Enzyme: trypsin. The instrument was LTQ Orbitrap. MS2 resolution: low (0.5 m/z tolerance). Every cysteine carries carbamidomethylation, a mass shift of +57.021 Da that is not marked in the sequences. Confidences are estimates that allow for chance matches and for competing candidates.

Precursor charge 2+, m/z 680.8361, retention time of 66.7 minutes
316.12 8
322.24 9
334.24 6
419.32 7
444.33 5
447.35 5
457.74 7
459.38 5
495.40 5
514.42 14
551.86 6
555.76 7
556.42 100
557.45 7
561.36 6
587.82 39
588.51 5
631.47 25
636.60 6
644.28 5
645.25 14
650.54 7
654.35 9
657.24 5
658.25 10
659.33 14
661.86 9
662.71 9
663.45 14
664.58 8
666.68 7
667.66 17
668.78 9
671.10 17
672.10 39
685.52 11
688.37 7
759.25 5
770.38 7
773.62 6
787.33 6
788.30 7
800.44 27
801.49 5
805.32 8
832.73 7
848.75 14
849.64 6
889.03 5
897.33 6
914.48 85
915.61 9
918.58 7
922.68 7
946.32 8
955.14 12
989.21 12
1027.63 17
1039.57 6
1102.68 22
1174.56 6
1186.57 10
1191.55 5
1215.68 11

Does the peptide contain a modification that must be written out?
None to report.

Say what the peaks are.
- 322.24: y2
- 459.38: y3
- 556.42: y4
- 685.52: y5
- 800.44: y6
- 914.48: y7
- 457.74: y7^2+
- 1027.63: y8
- 514.42: y8^2+
- 1174.56: y9
- 587.82: y9^2+
- 631.47: y10^2+
- 334.24: b3
- 447.35: b4
- 561.36: b5
- 805.32: b7
- 1039.57: b9
- 1186.57: b10
- 659.33: b6-NH3
- 419.32: a4
- 672.10: precursor-H2O^2+
- 557.45: y4 isotope
- 801.49: y6 isotope
- 915.61: y7 isotope

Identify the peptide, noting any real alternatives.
{"VSFINDEPHFR": "99%"}

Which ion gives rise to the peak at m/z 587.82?
What appears at m/z 587.82 is y9^2+, namely the last 9 residues (FINDEPHFR), charge 2+.

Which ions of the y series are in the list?
y2, y3, y4, y5, y6, y7, y8, y9 and y10.

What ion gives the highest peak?
The signal at m/z 556.42 corresponds to y4, namely the last 4 residues (PHFR), charge 1+.

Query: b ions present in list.
b3, b4, b5, b7, b9 and b10.